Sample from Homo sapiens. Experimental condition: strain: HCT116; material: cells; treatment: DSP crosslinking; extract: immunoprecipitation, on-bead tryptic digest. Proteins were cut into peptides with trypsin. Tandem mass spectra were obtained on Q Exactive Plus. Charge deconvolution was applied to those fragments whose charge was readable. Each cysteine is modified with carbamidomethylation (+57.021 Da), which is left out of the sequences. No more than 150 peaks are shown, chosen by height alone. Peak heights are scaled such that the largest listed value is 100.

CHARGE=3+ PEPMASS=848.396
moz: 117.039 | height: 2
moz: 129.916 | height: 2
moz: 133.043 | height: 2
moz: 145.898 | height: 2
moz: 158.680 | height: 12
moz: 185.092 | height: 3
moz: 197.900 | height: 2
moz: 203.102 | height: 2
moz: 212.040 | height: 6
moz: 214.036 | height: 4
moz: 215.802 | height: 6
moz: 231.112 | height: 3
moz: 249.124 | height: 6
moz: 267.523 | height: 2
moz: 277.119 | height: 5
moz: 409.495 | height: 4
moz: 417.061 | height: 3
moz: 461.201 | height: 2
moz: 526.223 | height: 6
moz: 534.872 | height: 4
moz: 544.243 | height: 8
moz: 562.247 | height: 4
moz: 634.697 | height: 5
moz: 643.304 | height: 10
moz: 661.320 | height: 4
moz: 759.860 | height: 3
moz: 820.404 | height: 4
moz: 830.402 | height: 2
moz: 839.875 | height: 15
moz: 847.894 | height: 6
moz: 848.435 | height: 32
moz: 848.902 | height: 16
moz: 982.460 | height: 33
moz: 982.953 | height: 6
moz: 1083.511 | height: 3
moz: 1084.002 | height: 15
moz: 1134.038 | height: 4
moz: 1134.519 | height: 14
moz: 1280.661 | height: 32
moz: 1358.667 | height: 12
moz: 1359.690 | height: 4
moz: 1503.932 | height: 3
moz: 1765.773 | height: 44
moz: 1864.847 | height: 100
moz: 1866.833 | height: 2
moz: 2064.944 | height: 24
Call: EFTTTVVSCCPAELQTEGSNGKK - fairly high, 90%
PTMs: only the fixed ones
Share of listed intensity explained: 57%
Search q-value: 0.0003
Protein's organism: Homo sapiens
Neutral mass: 2542.166 Da
Order taken from the database: E1-F2, P11-Q15, T16-K23
Peaks accounted for: 133.043 -> imm C(cam), 185.092 -> int. TT-H2O, 203.102 -> int. TT, 249.124 -> a2, 277.119 -> b2, 461.201 -> b4-H2O, 562.247 -> b5-H2O, 661.320 -> b6-H2O, 759.860 -> y14^2, 820.404 -> y8, 839.875 -> y15^2, 982.460 -> y18^2, 982.953 -> y18^2 isotope, 1083.511 -> y20^2, 1134.038 -> y21^2, 1358.667 -> y13, 1765.773 -> y16, 1864.847 -> y17, 2064.944 -> y19